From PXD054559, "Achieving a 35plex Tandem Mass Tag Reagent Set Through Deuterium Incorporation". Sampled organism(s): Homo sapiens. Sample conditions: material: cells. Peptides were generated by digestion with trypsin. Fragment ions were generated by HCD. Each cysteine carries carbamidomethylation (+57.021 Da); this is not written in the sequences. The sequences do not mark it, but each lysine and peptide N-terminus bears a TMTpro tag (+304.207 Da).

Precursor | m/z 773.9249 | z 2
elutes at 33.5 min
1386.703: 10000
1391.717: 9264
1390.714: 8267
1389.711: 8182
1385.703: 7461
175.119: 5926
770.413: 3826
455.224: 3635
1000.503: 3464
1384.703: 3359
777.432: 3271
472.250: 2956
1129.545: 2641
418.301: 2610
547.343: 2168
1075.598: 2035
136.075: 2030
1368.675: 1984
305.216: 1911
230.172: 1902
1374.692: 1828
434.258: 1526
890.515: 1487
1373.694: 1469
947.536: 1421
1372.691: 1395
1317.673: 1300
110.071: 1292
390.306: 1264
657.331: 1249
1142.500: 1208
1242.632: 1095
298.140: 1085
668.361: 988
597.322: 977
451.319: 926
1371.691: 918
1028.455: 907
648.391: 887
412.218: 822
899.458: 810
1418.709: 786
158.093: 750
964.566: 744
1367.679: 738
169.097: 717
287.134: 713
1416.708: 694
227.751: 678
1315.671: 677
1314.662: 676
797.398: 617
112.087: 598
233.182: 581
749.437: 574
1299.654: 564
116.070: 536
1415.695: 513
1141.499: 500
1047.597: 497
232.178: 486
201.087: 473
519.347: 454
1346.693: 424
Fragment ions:
175.119 → y1 +R
472.250 → y4 +PAE
657.331 → y6 +GQ
770.413 → y7 +L
899.458 → y8 +E
1000.503 → y9 +T
1129.545 → y10 +E
418.301 → b1 +L
547.343 → b2 +E
648.391 → b3 +T
777.432 → b4 +E
890.515 → b5 +L
947.536 → b6 +G
1075.598 → b7 +Q
158.093 → y1-NH3
287.134 → y2-NH3
455.224 → y4-NH3
390.306 → a1
519.347 → a2
749.437 → a4
1047.597 → a7
298.140 → int(PAE)
112.087 → immonium R-NH3
305.216 → cleaved tag
Top hit: LETELGQPAER
Posterior probability: 99%
Share of listed intensity explained: 37%
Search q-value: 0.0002
Taxon: Homo sapiens